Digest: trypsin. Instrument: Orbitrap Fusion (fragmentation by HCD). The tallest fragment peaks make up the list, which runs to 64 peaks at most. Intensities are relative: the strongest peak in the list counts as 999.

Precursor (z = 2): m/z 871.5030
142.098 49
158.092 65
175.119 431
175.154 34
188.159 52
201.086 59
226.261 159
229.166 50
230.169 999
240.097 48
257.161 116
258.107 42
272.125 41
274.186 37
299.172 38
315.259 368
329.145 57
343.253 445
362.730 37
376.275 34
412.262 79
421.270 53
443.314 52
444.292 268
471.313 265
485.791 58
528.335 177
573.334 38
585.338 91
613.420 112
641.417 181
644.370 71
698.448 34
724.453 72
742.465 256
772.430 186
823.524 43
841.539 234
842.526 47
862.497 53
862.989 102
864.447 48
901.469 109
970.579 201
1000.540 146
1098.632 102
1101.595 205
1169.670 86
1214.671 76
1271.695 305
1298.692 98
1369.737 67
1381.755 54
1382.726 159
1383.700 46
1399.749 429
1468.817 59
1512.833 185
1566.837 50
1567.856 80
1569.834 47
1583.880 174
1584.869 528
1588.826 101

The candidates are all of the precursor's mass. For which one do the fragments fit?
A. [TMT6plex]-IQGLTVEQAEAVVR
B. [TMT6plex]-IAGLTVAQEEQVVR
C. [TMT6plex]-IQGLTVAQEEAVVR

Choose A, [TMT6plex]-IQGLTVEQAEAVVR.

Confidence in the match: very high
Ion assignments: 230.169 tag ion, 343.253 b1, 175.119 y1, 1399.749 y13, 315.259 a1, 1271.695 y12, 444.292 y4, 471.313 b2, 742.465 b5, 841.539 b6, 1101.595 y10, 970.579 b7, 772.430 y7, 641.417 b4, 528.335 b3, 1382.726 y13-NH3, 1000.540 y9, 257.161 y2-NH3, 613.420 a4, 901.469 y8, 1098.632 b8, 862.989 p-NH3++, 1169.670 b9, 1214.671 y11, 724.453 b5-H2O, 644.370 y6, 1369.737 b11, 158.092 y1-NH3, 201.086 internal AE, 1468.817 b12, 329.145 internal EQA, 862.497 p-H2O++, 443.314 a2, 240.097 internal EQ-H2O, 823.524 b6-H2O, 258.107 internal EQ, 272.125 internal AEA, 573.334 y5, 299.172 internal QGL, 274.186 y2